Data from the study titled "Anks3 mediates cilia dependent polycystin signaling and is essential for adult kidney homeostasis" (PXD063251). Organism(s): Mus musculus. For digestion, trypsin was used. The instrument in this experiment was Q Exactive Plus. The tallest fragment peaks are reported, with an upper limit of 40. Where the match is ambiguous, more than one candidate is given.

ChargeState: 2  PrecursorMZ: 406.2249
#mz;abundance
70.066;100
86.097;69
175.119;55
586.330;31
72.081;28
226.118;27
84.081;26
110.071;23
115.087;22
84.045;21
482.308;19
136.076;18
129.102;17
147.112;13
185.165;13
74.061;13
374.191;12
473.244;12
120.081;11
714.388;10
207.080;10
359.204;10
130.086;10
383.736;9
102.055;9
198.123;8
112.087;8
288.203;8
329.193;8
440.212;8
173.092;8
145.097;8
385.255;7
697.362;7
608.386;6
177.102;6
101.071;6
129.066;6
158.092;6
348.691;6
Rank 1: PQINPSR 0.99
Modifications: none; Molecular formula: C34H58N12O11; Intensity explained: 54%; Cleavages seen: 5 of 6; Measured neutral mass: 810.435 Da; Stretches of unproven order: P5-S6
Marked peaks: 70.07 Imm-P, 86.10 Imm-L/I, 175.12 y1, 586.33 y5, 226.12 b2, 84.05 Imm-Q-NH3, 473.24 y4, 714.39 y6, 359.20 y3, 198.12 a2, 112.09 Imm-R-NH3, 697.36 y6-NH3, 101.07 Imm-Q, 158.09 y1-NH3, 348.69 y6-H2O²⁺